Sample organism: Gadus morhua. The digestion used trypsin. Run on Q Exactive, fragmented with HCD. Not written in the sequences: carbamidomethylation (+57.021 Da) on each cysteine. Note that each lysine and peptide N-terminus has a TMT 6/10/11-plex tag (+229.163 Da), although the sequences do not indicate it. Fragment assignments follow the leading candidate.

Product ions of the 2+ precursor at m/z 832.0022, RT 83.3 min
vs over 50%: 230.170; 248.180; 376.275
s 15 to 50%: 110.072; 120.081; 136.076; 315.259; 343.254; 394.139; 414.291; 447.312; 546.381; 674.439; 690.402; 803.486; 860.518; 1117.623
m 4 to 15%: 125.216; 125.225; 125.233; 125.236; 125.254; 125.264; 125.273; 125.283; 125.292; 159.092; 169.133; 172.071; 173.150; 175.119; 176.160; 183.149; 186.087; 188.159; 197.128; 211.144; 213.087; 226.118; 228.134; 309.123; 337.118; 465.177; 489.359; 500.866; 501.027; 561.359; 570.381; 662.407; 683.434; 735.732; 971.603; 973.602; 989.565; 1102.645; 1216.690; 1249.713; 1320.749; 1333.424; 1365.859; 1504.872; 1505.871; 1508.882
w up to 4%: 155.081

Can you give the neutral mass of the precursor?
(m/z − 1.00728) × 2 = 1661.990 Da.

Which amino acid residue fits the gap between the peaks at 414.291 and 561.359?
The observed gap, 147.068, agrees with the residue mass of phenylalanine (F), 147.068.

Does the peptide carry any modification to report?
No reportable modification.

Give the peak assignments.
376.275: y1, 447.312: y2, 546.381: y3, 674.439: y4, 860.518: y5, 973.602: y6, 1102.645: y7, 1249.713: y8, 1320.749: y9, 343.254: b1, 414.291: b2, 561.359: b3, 690.402: b4, 803.486: b5, 989.565: b6, 1117.623: b7, 1216.690: b8, 315.259: a1, 662.407: a4, 228.134: int. QV, 120.081: immonium F, 159.092: immonium W, 230.170: tag ion

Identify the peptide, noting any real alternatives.
#1 LAFELWQVAK, probability 0.99